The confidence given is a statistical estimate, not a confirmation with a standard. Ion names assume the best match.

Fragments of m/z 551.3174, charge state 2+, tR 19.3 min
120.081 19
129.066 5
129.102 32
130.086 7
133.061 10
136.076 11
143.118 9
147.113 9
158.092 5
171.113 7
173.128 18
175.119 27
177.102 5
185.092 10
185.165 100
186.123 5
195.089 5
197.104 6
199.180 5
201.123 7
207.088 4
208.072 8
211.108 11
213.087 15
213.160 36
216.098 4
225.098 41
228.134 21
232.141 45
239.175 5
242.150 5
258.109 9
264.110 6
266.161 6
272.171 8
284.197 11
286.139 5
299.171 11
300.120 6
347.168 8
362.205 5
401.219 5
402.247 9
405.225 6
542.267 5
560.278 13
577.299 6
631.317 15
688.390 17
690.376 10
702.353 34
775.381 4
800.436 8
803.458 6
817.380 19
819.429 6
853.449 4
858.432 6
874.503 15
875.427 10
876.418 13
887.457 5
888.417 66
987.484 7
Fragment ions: y1-H2O = 129.102, y1-NH3 = 130.086, y1 = 147.113, b2-NH3 = 211.108, b2 = 228.134, b3 = 299.171, y3 = 362.205, y5-NH3 = 560.278, y5 = 577.299, y6 = 690.376, y7 = 803.458, y8 = 874.503
Proposed sequence: VQAILNTTNK
Match confidence: fairly confident
Modified residues: none
Calculated mass: 1100.6190 Da
Error: +1.2 ppm
Backbone bonds with an ion: 6 of 9
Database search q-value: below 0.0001
Protein: Dehydrogenase/reductase SDR family member 1 (Dhrs1, Q99L04)
Location: 97-106
Protein's organism: Mus musculus
Precursor neutral mass: 1100.620 Da
Stretches of unproven order: V1-Q2, N6-T7, T8-N9

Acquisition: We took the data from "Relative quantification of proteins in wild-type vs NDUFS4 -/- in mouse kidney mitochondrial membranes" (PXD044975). The sample derives from Mus musculus. Sample details: material: kidney mitochondrial membranes; genotype: wild type; health: healthy; time: age 4-5 weeks. Proteins were cut into peptides with trypsin. Fragmentation: HCD; instrument: Q Exactive HF.